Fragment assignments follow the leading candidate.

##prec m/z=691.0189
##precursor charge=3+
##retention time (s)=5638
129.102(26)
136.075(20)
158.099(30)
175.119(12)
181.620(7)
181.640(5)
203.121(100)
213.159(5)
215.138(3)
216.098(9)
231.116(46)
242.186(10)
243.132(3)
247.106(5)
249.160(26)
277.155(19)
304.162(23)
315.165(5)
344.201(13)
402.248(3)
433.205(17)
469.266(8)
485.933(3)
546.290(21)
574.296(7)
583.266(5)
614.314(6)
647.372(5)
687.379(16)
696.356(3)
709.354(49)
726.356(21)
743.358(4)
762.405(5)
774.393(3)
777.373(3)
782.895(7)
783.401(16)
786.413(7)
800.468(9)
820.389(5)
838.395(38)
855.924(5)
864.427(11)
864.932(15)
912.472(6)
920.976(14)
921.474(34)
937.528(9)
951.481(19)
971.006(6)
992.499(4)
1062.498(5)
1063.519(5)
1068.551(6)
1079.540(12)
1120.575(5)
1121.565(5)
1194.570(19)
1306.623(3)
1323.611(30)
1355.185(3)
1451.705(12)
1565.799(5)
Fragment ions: y1+ +R (175.12); y2+ +E (304.16); y3+ +E (433.21); y4+ +L (546.29); y5+ +Y (709.35); y6+ +E (838.40); y7+ +L (951.48); y8+ +Q (1079.54); y9+ +D (1194.57); y10+ +E (1323.61); y11+ +K (1451.71); y11++ (726.36); y12++ +L (782.90); y13++ +Y (864.43); y14++ +L (920.98); y14+++ (614.31); b2+ +MV (231.12); b3+ +L (344.20); b9+ (1120.58); y6-H2O+ (820.39); y13-NH3++ (855.92); a2+ (203.12); int. VL (213.16); int. LE-CO (215.14); int. LK (242.19); int. LE (243.13); int. LY-CO (249.16); int. LY (277.16); Imm-Y (136.08); y13++ isotope (864.93)
Ranking: {"MVLYLKEDQLEYLEER": 0.99}
Modifications: none; Molecular formula: C93H147N21O30S; Error: +0.3 ppm; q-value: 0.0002; Neutral mass: 2070.035 Da

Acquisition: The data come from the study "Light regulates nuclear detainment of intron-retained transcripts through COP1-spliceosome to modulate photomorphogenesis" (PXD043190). Biological source: Arabidopsis thaliana. The sample: genotype: DCS3 overexpression (HA tag); treatment: immunoprecipitation bait DCS3 (HA tag). Digestion: trypsin. How were the spectra acquired? On Orbitrap Fusion, using HCD.